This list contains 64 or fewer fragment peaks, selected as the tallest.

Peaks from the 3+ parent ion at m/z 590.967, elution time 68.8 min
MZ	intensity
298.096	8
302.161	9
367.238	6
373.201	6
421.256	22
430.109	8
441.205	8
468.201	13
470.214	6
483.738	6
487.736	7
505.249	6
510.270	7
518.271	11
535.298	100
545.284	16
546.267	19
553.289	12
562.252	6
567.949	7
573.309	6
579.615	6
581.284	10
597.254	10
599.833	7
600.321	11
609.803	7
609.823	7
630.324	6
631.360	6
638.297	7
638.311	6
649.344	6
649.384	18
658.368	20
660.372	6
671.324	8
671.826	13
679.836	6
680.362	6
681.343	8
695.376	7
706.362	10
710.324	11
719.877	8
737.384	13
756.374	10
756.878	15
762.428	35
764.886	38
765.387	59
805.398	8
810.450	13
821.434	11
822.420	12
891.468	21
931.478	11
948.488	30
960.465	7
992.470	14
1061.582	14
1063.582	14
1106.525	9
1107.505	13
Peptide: ELGLC[+57.0215]HLGENINVFR, very high, 99%
Intensity explained: 56%; Backbone bonds with an ion: 9 of 14; Stretches of unproven order: G3-L4, C5-H6, N10-I11, V13-R15
Fragment assignments:
y3	421.256
y4	535.298
y6	762.428
y7	891.468
y8	948.488
y9	1061.582
y11++	679.836
y13++	764.886
y14++	821.434
b6	710.324
b9++	505.249
y4-NH3	518.271
y5-NH3	631.360
y6-NH3++	373.201
y8-NH3	931.478
y11-NH3++	671.324
y13-NH3++	756.374
b7-H2O	805.398
b11-H2O++	609.803
C[+57.0215]H internal	298.096
GLC[+57.0215]H internal	468.201
y11-NH3++ isotope	671.826
y13-NH3++ isotope	756.878
y13++ isotope	765.387

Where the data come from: The specimen is from Adineta vaga. The digest was prepared with trypsin. Which instrument? timsTOF Pro.